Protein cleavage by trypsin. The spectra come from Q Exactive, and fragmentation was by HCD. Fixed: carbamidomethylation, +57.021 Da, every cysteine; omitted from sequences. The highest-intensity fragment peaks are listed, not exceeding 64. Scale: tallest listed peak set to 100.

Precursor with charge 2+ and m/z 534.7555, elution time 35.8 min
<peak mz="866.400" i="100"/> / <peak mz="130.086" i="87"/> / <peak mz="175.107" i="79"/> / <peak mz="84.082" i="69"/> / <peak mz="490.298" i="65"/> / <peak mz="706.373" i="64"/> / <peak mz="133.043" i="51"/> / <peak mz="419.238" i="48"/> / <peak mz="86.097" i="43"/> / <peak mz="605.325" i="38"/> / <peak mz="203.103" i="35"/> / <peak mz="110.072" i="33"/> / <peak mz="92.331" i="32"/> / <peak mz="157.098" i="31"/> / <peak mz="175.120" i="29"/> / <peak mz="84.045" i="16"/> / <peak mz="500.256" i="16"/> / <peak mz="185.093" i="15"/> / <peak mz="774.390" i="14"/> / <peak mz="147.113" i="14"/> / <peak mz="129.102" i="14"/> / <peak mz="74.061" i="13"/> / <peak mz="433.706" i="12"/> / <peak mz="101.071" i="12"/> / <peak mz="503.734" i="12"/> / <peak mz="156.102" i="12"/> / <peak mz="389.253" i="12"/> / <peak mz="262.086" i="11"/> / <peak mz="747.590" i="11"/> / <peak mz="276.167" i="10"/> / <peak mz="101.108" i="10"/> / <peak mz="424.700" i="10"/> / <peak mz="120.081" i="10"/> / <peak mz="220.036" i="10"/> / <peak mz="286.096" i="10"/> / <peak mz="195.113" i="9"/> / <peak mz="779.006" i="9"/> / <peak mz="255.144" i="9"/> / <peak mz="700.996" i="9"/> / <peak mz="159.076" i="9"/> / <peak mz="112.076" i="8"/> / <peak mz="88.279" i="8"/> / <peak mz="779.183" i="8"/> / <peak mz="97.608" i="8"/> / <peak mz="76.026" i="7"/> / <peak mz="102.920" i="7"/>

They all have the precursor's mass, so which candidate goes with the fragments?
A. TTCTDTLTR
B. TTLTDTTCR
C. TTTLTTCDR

A

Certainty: 0.99
Assignments:
ion	m/z
y1	175.120
y2	276.167
y3	389.253
y4	490.298
y5	605.325
y6	706.373
y7	866.400
y7²⁺	433.706
b2	203.103
y7-H2O²⁺	424.700
b2-H2O	185.093
a1	74.061
a2	175.107
internal-TC	262.086
L/I immonium	86.097
C(cam) immonium	133.043